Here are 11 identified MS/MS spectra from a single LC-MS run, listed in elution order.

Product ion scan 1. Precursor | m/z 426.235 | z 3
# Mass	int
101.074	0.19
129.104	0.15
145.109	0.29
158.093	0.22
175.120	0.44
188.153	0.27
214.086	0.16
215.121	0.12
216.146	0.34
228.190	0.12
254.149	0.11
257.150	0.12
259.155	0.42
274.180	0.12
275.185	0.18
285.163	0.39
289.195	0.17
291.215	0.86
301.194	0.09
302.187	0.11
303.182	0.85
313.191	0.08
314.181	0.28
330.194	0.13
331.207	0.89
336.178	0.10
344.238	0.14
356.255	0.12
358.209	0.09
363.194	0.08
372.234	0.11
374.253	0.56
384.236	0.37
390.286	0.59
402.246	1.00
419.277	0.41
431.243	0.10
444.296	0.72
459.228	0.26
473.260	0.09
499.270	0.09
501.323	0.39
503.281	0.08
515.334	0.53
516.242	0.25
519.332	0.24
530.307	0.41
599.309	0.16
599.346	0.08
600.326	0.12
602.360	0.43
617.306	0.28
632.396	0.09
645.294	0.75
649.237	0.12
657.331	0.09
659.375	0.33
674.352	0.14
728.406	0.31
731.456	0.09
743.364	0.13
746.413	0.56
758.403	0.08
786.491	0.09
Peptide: [iTRAQ4plex]-NAEGEIEVK[iTRAQ4plex] 99%
Molecular formula: C49[13C]6H93N13[15N]2O19
Calculated mass: 1275.6914 Da
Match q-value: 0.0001
Neutral mass: 1275.683 Da
Peak identities: 145.109: whole tag; 259.155: b1; 291.215: y1; 330.194: b2; 372.234: y5-H2O++; 390.286: y2; 431.243: a3; 459.228: b3; 501.323: y3-H2O; 519.332: y3; 617.306: a5; 645.294: b5

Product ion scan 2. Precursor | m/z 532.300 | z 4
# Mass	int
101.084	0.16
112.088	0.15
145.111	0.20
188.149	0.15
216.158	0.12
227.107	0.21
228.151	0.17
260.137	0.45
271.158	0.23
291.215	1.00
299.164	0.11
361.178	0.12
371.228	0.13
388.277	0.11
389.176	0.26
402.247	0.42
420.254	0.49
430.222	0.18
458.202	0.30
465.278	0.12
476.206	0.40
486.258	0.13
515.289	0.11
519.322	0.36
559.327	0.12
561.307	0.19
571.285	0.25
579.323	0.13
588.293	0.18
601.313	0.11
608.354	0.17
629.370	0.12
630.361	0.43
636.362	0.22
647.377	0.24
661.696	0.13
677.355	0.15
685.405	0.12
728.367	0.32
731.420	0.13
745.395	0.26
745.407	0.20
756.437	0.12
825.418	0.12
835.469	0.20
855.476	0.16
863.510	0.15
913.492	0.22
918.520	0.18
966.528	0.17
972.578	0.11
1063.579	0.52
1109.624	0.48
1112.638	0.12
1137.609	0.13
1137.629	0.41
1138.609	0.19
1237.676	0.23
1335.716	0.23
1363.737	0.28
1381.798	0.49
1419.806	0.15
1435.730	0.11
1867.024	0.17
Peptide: [iTRAQ4plex]-DESLRPVGRPEVQVEK[iTRAQ4plex] 99%
Molecular formula: C86[13C]6H156N26[15N]2O29
Calculated mass: 2125.1735 Da
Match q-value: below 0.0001
From protein: Trigger factor (tig, A0A179B7A1)
Neutral mass: 2125.171 Da
Peak identities: 112.088: Imm-R-NH3; 260.137: b1; 291.215: y1; 361.178: a2; 389.176: b2; 402.247: y2-H2O; 420.254: y2; 458.202: b3-H2O; 476.206: b3; 519.322: y3; 571.285: b4-H2O; 629.370: y4-H2O; 630.361: y4-NH3; 647.377: y4; 728.367: b5-NH3; 745.395: b5; 825.418: b6-NH3; 1063.579: p++; 1137.609: b9-NH3; 1381.798: y11; 1867.024: y15

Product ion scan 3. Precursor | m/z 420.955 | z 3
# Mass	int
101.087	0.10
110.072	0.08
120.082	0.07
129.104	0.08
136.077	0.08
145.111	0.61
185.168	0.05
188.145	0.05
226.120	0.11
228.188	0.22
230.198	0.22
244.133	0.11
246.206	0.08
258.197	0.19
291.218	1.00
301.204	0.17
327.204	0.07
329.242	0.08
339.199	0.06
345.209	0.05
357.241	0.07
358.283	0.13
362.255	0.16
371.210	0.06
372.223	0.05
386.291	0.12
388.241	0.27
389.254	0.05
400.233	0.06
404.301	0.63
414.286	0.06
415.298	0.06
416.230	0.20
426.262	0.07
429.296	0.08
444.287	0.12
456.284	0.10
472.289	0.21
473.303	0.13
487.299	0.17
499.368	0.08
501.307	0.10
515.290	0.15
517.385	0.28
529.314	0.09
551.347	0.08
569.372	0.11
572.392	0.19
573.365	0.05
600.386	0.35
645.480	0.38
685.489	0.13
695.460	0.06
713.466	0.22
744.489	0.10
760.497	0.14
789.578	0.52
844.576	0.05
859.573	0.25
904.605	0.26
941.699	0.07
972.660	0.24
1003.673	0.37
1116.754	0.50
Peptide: [iTRAQ4plex]-IVDK[iTRAQ4plex]LIK[iTRAQ4plex] 99%
Molecular formula: C51[13C]9H109N12[15N]3O13
Calculated mass: 1259.8542 Da
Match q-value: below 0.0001
Neutral mass: 1259.843 Da
Peak identities: 145.111: whole tag; 230.198: a1; 258.197: b1; 291.218: y1; 386.291: y2-H2O; 404.301: y2; 429.296: b5++; 444.287: a3; 472.289: b3; 487.299: VDK[iTRAQ4plex] internal; 517.385: y3; 600.386: VDK[iTRAQ4plex]L internal; 744.489: b4; 789.578: y4; 904.605: y5; 1003.673: y6

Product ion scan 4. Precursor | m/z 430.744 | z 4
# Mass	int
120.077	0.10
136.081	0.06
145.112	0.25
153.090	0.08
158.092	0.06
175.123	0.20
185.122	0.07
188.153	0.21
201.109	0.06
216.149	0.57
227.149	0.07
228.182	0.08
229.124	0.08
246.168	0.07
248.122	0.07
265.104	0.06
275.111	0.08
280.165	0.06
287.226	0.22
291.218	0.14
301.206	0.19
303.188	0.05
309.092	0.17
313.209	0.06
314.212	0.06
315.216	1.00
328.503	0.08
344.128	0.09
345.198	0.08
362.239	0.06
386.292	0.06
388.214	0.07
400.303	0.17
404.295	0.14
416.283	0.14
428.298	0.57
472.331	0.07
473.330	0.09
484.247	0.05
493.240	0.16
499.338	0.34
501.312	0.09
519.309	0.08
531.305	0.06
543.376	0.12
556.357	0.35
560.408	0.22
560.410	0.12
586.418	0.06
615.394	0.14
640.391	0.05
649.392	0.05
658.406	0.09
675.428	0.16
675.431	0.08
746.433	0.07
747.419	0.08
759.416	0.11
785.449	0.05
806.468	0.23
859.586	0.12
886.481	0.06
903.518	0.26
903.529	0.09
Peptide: [iTRAQ4plex]-AVIAGM[Oxidation]NPMDLK[iTRAQ4plex]R 99%
Molecular formula: C68[13C]6H130N20[15N]2O20S2
Calculated mass: 1718.9415 Da
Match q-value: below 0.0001
From protein: Chaperonin GroEL (groEL, B5EN19)
Neutral mass: 1718.947 Da
Peak identities: 158.092: y1-NH3; 188.153: a1; 216.149: b1; 287.226: a2; 315.216: b2; 344.128: PMD internal; 386.292: LK[iTRAQ4plex] internal; 400.303: a3; 428.298: b3; 499.338: b4; 501.312: DLK[iTRAQ4plex] internal; 543.376: y3-NH3; 556.357: b5; 560.408: y3; 658.406: y4-NH3; 675.428: y4; 806.468: y5; 886.481: y6-NH3; 903.518: y6

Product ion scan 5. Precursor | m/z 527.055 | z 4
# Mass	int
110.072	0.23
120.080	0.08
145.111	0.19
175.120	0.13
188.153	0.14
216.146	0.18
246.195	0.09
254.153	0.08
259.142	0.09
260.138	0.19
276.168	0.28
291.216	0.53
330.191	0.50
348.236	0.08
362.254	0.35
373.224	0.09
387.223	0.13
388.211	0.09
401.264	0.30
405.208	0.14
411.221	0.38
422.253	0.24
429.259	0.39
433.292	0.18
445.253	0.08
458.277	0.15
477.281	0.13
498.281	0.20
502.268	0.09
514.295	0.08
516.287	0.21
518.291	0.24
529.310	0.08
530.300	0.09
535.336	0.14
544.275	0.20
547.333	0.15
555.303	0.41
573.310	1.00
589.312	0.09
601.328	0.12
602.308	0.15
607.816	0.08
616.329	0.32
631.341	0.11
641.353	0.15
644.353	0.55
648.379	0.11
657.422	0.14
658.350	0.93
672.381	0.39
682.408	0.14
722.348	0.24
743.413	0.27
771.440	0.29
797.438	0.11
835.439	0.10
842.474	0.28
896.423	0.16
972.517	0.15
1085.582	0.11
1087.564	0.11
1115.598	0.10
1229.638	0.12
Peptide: [iTRAQ4plex]-DLEREGK[iTRAQ4plex]DILTNAAK[iTRAQ4plex] 99%
Molecular formula: C82[13C]9H157N24[15N]3O29
Calculated mass: 2104.1854 Da
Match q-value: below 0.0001
From protein: Ribulose bisphosphate carboxylase large chain 1 (cbbL1, P0C916)
Neutral mass: 2104.191 Da
Peak identities: 145.111: whole tag; 260.138: b1; 291.216: y1; 362.254: y2; 373.224: b2; 411.221: b8+++; 429.259: y7-NH3++; 433.292: y3; 445.253: GK[iTRAQ4plex]D internal; 502.268: b3; 530.300: y4-NH3; 547.333: y4; 607.816: b8-NH3++; 616.329: b8++; 631.341: y5-NH3; 648.379: y5

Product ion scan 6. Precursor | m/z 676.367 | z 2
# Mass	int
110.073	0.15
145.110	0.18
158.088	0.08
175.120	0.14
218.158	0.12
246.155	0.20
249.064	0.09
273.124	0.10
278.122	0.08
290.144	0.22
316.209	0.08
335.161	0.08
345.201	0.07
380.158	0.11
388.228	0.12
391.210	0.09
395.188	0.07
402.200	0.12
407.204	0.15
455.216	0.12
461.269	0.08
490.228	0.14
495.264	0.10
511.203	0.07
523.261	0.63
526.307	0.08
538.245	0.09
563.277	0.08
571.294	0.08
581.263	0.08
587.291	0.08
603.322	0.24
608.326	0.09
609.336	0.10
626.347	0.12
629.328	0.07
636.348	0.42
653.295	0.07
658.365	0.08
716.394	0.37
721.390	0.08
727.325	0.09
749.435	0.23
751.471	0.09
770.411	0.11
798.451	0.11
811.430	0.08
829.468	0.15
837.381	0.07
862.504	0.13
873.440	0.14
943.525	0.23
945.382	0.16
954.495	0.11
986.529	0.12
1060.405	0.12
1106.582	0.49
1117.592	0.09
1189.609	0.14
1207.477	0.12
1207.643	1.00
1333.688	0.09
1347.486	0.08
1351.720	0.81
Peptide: [iTRAQ4plex]-TYNILLAEDR 99%
Molecular formula: C57[13C]3H98N15[15N]O19
Calculated mass: 1350.7265 Da
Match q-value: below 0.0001
Neutral mass: 1350.719 Da
Peak identities: 145.110: whole tag; 175.120: y1; 218.158: a1; 246.155: b1; 273.124: y2-NH3; 290.144: y2; 391.210: b2-H2O; 490.228: y4; 495.264: a3; 523.261: b3; 603.322: y5; 636.348: b4; 716.394: y6; 749.435: b5; 829.468: y7; 862.504: b6; 943.525: y8; 1106.582: y9

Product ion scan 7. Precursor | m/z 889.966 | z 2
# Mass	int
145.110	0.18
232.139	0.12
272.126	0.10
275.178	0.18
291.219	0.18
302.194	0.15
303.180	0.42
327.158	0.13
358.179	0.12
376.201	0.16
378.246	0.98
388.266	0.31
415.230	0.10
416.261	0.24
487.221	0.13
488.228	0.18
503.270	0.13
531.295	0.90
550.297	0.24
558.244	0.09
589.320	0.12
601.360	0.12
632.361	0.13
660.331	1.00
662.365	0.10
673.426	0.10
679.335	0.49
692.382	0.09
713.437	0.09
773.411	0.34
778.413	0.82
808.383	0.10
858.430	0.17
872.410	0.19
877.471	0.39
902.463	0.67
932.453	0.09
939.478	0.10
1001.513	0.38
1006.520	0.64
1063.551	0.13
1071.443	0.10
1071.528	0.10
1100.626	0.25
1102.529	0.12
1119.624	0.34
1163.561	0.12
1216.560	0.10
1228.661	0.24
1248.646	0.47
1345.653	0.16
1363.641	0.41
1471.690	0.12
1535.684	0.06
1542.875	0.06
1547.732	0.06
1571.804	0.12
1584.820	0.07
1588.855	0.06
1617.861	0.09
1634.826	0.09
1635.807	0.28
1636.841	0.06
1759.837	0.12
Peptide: [iTRAQ4plex]-SAIDEIEVVEGDSK[iTRAQ4plex] 99%
Molecular formula: C70[13C]6H127N17[15N]2O29
Calculated mass: 1777.9189 Da
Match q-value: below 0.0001
From protein: Biotin carboxyl carrier protein of acetyl-CoA carboxylase (DN052_07215, A0A2W1KTY7)
Neutral mass: 1777.917 Da
Peak identities: 145.110: whole tag; 232.139: b1; 291.219: y1; 303.180: b2; 378.246: y2; 388.266: a3; 416.261: b3; 531.295: b4; 550.297: y4; 660.331: b5; 679.335: y5; 773.411: b6; 778.413: y6; 877.471: y7; 902.463: b7; 1001.513: b8; 1006.520: y8; 1248.646: y10; 1345.653: y11-H2O

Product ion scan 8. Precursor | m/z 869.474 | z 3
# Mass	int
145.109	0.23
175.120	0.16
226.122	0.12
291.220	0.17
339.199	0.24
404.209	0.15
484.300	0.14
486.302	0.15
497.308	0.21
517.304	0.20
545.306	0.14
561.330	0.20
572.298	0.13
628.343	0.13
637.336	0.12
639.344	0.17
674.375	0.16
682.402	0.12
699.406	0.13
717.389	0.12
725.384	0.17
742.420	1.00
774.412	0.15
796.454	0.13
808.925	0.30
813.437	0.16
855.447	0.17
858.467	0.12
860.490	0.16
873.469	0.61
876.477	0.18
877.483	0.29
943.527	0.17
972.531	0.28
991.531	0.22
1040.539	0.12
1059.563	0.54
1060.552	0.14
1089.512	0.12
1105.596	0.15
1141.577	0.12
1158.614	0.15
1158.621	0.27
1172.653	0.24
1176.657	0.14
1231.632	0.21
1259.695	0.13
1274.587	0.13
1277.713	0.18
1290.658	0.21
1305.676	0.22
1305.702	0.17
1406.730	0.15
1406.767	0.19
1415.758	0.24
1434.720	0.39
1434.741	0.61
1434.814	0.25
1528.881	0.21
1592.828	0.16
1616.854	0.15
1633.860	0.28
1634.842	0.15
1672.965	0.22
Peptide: [iTRAQ4plex]-ALTLRDETGGFEISVMPQLASAR 90%
Molecular formula: C110[13C]3H188N31[15N]O36S
Calculated mass: 2605.3656 Da
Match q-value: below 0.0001
From protein: Aconitate hydratase A (DN052_06115, A0A2W1K6Y0)
Neutral mass: 2605.400 Da
Peak identities: 145.109: whole tag; 175.120: y1; 517.304: y5; 628.343: y6-NH3; 725.384: y7-NH3; 742.420: y7; 774.412: b13++; 808.925: b14-H2O++; 855.447: y8-H2O; 858.467: b15-H2O++; 873.469: y8; 943.527: b7; 972.531: y9; 1059.563: y10; 1141.577: b10-NH3; 1158.621: b10; 1172.653: y11; 1305.702: b11; 1434.741: b12; 1616.854: b14-H2O; 1634.842: b14

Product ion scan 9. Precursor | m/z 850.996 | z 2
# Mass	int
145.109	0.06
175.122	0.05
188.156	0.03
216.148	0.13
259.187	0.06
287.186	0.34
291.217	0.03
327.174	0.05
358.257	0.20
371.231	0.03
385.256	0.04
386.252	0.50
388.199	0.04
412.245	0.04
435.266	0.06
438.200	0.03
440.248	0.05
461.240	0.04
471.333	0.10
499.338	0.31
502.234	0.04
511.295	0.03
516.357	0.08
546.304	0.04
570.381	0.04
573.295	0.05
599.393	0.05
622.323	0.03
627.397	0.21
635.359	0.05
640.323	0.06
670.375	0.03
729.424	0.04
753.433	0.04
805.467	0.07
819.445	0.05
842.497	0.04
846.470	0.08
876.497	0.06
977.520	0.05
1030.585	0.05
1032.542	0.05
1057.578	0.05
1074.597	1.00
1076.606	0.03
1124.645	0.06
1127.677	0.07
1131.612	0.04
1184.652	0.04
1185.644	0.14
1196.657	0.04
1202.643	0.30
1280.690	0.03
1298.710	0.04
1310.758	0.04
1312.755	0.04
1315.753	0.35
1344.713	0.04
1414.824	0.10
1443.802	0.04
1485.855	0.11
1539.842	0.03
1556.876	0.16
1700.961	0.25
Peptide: [iTRAQ4plex]-AAVLQPTAGIAEIFR 99%
Molecular formula: C75[13C]3H129N20[15N]O21
Calculated mass: 1699.9743 Da
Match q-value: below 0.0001
From protein: Bifunctional chorismate mutase/prephenate dehydratase (DN052_02490, A0A2W1KHP9)
Neutral mass: 1699.977 Da
Peak identities: 145.109: whole tag; 175.122: y1; 188.156: a1; 216.148: b1; 259.187: a2; 287.186: b2; 358.257: a3; 386.252: b3; 435.266: y3; 461.240: AEIF internal; 499.338: b4; 546.304: y4-H2O; 627.397: b5; 635.359: y5; 805.467: y7; 842.497: p-NH3++; 876.497: y8; 1057.578: y10-NH3; 1074.597: y10; 1184.652: y11-H2O; 1185.644: y11-NH3; 1202.643: y11; 1298.710: y12-NH3; 1315.753: y12; 1414.824: y13; 1485.855: y14

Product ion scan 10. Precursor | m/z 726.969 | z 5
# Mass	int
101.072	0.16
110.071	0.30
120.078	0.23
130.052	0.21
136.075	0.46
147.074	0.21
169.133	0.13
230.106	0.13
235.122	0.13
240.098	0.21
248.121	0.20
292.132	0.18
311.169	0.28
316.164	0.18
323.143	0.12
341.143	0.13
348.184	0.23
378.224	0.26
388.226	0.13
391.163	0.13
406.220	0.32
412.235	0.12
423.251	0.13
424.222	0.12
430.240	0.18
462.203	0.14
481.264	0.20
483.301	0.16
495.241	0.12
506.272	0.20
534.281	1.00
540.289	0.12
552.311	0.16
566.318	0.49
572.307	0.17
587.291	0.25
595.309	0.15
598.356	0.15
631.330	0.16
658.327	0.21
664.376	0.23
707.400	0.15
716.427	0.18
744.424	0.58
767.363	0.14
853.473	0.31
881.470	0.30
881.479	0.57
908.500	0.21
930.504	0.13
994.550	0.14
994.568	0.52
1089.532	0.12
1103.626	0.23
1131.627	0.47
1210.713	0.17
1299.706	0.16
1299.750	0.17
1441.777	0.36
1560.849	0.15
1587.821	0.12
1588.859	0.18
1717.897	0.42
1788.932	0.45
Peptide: [iTRAQ4plex]-GGFQPLHLHPVNFEALYQQAQTQQQNYTTQ 90%
Molecular formula: C160[13C]3H240N45[15N]O49
Calculated mass: 3629.7773 Da
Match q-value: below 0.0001
From protein: Protein-export protein SecB (secB, B5EKH2)
Neutral mass: 3629.809 Da
Peak identities: 101.072: Imm-Q; 110.071: Imm-H; 120.078: Imm-F; 130.052: y1-NH3; 136.075: Imm-Y; 147.074: y1; 235.122: HP internal; 248.121: y2; 292.132: YQ internal; 378.224: a3; 391.163: NFE internal; 406.220: b3; 462.203: NFEA internal; 481.264: b12+++; 534.281: b4; 566.318: b9++; 631.330: b5; 664.376: b11++; 716.427: a6; 744.424: b6; 881.479: b7; 994.550: b8; 1103.626: a9; 1131.627: b9; 1441.777: b12; 1560.849: a13; 1588.859: b13; 1717.897: b14; 1788.932: b15

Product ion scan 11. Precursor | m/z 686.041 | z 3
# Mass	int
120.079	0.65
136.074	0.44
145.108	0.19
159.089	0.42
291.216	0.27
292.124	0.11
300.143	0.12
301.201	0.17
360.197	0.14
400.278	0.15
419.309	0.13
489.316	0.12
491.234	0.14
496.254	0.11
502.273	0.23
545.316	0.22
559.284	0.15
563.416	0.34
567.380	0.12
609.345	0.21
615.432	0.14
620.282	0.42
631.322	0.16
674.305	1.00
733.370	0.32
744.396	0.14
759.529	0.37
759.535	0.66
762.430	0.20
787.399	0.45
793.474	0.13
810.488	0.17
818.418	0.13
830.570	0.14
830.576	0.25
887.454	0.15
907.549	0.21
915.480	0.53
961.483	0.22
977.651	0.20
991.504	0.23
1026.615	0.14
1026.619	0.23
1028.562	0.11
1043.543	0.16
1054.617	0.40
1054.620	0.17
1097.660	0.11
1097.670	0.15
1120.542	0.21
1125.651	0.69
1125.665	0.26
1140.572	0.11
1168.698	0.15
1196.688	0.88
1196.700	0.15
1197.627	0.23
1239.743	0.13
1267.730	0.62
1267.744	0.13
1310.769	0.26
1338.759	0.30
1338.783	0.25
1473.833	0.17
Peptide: [iTRAQ4plex]-DIADDIVAALPASDWIAR 90%
Molecular formula: C89[13C]3H146N23[15N]O29
Calculated mass: 2055.0759 Da
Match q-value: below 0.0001
From protein: Arginine--tRNA ligase (argS, B5EL87)
Neutral mass: 2055.101 Da
Peak identities: 145.108: whole tag; 159.089: Imm-W; 545.316: y4; 559.284: b4; 674.305: b5; 787.399: b6; 818.418: y7; 915.480: y8; 1028.562: y9

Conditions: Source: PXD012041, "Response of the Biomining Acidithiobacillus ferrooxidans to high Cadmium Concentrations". The sample material stems from Acidithiobacillus ferrooxidans ATCC 53993. The enzyme used for digestion was trypsin. These spectra were measured on TripleTOF 5600.